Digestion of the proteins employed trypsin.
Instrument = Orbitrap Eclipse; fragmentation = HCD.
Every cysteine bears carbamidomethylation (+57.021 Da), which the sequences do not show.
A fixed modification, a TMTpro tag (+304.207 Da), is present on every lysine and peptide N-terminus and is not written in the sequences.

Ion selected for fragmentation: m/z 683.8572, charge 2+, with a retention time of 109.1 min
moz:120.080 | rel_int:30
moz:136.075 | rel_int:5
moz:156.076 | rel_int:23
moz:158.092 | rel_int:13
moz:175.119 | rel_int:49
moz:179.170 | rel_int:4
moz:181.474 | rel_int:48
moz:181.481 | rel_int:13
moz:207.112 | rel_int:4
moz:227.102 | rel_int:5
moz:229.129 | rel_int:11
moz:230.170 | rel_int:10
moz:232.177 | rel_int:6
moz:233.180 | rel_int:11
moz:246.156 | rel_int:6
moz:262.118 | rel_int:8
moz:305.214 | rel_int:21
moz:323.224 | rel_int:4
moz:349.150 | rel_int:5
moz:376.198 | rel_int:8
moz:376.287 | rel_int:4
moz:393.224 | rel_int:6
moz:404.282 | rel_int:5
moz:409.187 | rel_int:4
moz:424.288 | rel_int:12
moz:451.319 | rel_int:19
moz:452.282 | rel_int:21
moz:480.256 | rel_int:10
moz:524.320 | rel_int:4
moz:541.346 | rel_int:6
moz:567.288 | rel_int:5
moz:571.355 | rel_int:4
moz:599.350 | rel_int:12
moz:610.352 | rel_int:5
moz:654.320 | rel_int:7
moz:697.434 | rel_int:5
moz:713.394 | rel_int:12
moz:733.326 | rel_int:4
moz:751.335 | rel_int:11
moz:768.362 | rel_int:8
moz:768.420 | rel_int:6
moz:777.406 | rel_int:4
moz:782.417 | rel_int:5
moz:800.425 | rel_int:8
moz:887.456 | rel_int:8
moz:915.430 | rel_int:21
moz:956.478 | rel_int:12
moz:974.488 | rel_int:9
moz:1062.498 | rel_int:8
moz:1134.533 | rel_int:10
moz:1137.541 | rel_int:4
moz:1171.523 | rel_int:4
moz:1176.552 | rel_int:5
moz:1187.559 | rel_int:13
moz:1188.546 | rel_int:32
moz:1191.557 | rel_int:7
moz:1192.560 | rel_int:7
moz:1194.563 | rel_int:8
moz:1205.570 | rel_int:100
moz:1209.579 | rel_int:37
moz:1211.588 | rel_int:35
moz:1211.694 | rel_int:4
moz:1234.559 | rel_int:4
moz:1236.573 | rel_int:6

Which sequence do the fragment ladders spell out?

The precursor sits at m/z 683.8572 with charge 2+, so the neutral mass is 1365.700 Da.

The y series is read from the C-terminus and starts from water plus a proton (19.018):
y1 175.119: +156.101 = R
y2 246.156: +71.037 = A
y3 393.224: +147.068 = F
y4 480.256: +87.032 = S
y5 567.288: +87.032 = S
y6 654.320: +87.032 = S
y7 768.362: +114.042 = N
y8 915.430: +147.068 = F
Going from the last y ion to the whole peptide (MH+): 451.28 = F with the terminal +304.21

From the N-terminus, the b series, with one proton (1.007) as its origin:
b1 452.282: +451.275 = F with the terminal +304.21
b2 599.350: +147.068 = F
b3 713.394: +114.044 = N
b4 800.425: +87.031 = S
b5 887.456: +87.031 = S
b6 974.488: +87.032 = S
Difference between MH+ less water and the last b ion: 374.21 = a gap of unknown composition

The matching peptide is FFNSSSFAR; 1365.700 Da is its calculated mass.

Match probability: 99%
Fragment assignments: y1 175.119; imm F 120.080; intact tag 305.214; b1 452.282; y8 915.430; y1-NH3 158.092; b3 713.394; a1 424.288; b6-H2O 956.478; b2 599.350; y7-NH3 751.335; y2-NH3 229.129; y4 480.256; b6 974.488; b5 887.456; b4 800.425; y3-NH3 376.198; y7 768.362; y6 654.320; y2 246.156; y3 393.224; b4-H2O 782.417; int FNS 349.150; y5 567.288; a2 571.355